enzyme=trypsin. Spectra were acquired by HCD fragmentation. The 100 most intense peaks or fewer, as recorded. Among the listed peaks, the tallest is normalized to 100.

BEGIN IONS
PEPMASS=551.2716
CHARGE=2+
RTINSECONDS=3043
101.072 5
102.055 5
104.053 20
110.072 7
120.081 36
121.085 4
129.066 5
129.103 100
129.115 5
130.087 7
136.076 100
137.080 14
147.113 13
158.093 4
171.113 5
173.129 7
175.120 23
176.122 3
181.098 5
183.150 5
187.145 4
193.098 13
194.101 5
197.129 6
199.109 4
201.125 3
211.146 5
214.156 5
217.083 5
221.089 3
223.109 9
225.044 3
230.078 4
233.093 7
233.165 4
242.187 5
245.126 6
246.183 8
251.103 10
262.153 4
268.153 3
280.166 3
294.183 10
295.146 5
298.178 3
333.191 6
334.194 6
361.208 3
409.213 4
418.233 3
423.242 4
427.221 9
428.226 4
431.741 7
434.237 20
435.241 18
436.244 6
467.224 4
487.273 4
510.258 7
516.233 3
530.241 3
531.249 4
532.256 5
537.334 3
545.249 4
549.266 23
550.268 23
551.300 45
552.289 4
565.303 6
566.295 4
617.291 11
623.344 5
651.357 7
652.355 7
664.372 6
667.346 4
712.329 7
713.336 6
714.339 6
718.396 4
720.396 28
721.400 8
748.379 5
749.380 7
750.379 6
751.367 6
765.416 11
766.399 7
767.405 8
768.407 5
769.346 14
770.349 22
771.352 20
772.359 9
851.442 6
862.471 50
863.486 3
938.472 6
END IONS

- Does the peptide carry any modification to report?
  None to report.

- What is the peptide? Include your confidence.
  1. YSMPLTDFK, near certain

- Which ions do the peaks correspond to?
  104.053: M immonium
120.081: F immonium
121.085: F immonium isotope
129.103: y1-H2O
130.087: y1-NH3
136.076: Y immonium
137.080: Y immonium isotope
147.113: y1
223.109: a2
233.093: b2-H2O
251.103: b2
294.183: y2
409.213: y3
427.221: internal PLTD
428.226: internal PLTD isotope
510.258: y4
623.344: y5
720.396: y6
721.400: y6 isotope
851.442: y7
938.472: y8